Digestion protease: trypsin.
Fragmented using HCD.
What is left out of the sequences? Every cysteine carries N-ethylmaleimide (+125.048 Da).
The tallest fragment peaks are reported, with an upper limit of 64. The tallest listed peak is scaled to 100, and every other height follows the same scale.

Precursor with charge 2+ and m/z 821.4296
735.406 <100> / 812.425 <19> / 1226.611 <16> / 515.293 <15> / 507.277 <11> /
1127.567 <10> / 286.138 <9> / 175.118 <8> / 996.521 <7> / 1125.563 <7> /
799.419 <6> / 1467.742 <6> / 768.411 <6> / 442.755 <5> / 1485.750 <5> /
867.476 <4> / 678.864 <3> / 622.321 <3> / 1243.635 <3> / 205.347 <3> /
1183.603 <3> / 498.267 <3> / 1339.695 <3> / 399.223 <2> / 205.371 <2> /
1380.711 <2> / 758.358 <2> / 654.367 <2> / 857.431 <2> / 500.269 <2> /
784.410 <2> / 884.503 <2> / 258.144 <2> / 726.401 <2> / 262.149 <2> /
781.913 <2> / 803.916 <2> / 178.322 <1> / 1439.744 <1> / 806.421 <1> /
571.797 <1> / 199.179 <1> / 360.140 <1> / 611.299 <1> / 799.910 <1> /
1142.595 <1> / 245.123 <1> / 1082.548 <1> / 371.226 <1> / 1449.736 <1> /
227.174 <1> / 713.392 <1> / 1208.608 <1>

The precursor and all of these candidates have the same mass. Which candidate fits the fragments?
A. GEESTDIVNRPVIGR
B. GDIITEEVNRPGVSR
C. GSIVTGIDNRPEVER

The answer is B.

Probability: 99%
Assignments: y1 175.118, internal II-CO 199.179, internal II 227.174, y2-NH3 245.123, a3 258.144, y2 262.149, b3 286.138, internal TEE 360.140, a4 371.226, b4 399.223, y8^2 442.755, y5-NH3 498.267, b5 500.269, y9^2 507.277, y5 515.293, y10^2 571.797, b6-H2O 611.299, y11^2 622.321, y6-NH3 654.367, y12^2 678.864, y13-H2O^2 726.401, y13^2 735.406, b7 758.358, y7-NH3 768.411, y14-NH3^2 784.410, precursor-H2O^2 812.425, b8 857.431, y8-NH3 867.476, y8 884.503, y9-NH3 996.521, y10-NH3 1125.563, b10 1127.567, y10 1142.595, y11-NH3 1226.611, y11 1243.635, y12-NH3 1339.695, b13 1380.711, a14 1439.744, b14-H2O 1449.736, b14 1467.742